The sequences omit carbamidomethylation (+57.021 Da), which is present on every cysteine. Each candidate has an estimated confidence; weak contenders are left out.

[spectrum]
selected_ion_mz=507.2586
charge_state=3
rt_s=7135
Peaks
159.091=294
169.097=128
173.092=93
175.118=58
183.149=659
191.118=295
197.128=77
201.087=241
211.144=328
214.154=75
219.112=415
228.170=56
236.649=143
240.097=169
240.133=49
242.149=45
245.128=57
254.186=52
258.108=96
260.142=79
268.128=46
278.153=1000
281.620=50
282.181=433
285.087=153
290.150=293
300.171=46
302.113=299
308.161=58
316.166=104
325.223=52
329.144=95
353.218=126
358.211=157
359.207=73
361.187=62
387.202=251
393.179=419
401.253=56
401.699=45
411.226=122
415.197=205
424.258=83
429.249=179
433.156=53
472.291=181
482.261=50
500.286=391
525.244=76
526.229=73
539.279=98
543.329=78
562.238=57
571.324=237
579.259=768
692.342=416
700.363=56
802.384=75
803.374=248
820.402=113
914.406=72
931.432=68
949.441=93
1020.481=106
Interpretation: FAAPIAEQIWDMK
Chance of being right: 0.99
Modified residues: none
Chemical formula: C71H106N16O19S
Calculated mass: 1518.7541 Da
Error: -0.1 ppm
Intensity explained: 85%
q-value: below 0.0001
Protein match: Vitamin B12-dependent ribonucleotide reductase (SPO3194, Q5LNK9)
Order not fixed by the main ion series: F1-A2, M12-K13
Ion assignments: y2 278.153, y3 393.179, y4 579.259, y5 692.342, y6 820.402, y7 949.441, y8 1020.481, b2 219.112, b3 290.150, b4 387.202, b5 500.286, b6 571.324, b7 700.363, y2-H2O 260.142, y4-NH3 562.238, y4-NH3²⁺ 281.620, y6-H2O 802.384, y6-NH3 803.374, y6-H2O²⁺ 401.699, y7-H2O 931.432, a2 191.118, a4 359.207, a5 472.291, a6 543.329, int(AP) 169.097, int(AE-CO) 173.092, int(PI-CO) 183.149, int(AE) 201.087, int(PI) 211.144, int(QI-CO) 214.154, int(EQ-H2O) 240.097, int(AAP) 240.133, int(QI) 242.149, int(EQ) 258.108, int(API) 282.181, int(IW) 300.171, int(WD) 302.113, int(AEQ) 329.144, int(AAPI) 353.218, int(PIAE) 411.226, int(IWD) 415.197, int(WDM) 433.156, int(PIAEQ) 539.279, imm(W) 159.091

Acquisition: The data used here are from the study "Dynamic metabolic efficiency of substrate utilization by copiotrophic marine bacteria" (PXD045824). Species in the dataset: Alteromonas macleodii and Ruegeria pomeroyi DSS-3. The sample: strain: DSS-3; material: cells; medium: acetate. The digesting enzyme was trypsin. Note that the instrument was Orbitrap Fusion.